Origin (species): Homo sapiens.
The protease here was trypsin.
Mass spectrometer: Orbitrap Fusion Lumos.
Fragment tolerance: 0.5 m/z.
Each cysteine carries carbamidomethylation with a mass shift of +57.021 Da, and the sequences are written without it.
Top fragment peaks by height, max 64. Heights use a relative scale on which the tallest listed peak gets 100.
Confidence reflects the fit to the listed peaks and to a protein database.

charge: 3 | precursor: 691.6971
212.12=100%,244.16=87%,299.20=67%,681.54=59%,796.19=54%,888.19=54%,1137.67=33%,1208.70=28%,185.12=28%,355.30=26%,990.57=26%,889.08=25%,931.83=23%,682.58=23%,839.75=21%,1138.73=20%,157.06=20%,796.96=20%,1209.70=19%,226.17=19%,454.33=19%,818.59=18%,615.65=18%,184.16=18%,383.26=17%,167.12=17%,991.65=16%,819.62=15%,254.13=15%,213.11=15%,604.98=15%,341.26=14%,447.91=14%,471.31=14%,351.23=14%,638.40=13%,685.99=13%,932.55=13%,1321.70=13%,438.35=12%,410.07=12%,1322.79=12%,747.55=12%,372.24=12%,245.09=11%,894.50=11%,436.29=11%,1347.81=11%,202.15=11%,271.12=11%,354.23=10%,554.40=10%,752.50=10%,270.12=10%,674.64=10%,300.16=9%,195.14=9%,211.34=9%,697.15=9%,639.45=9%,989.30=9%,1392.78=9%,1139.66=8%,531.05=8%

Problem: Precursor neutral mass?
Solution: Neutral mass = 3 × (m/z − 1.00728) = 2072.069 Da.

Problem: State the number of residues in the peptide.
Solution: 20 residues.

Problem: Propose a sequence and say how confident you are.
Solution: PNSPSPTALAFGDHPIVQPK
Posterior probability: 99%

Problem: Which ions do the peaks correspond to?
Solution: 244.16 (y2) | 372.24 (y3) | 471.31 (y4) | 681.54 (y6) | 818.59 (y7) | 990.57 (y9) | 1137.67 (y10) | 1208.70 (y11) | 604.98 (y11^2+) | 1321.70 (y12) | 747.55 (y14^2+) | 796.19 (y15^2+) | 839.75 (y16^2+) | 888.19 (y17^2+) | 931.83 (y18^2+) | 212.12 (b2) | 299.20 (b3) | 752.50 (b8) | 226.17 (y2-H2O) | 354.23 (y3-H2O) | 355.30 (y3-NH3) | 454.33 (y4-NH3) | 195.14 (b2-NH3) | 184.16 (a2) | 271.12 (a3) | 341.26 (y6^2+ or b7^2+) | 697.15 (y13^2+ or b14^2+) | 1392.78 (y13 or b14) | 685.99 (precursor-H2O^3+) | 682.58 (y6 13C) | 991.65 (y9 13C) | 1138.73 (y10 13C) | 1209.70 (y11 13C) | 1322.79 (y12 13C)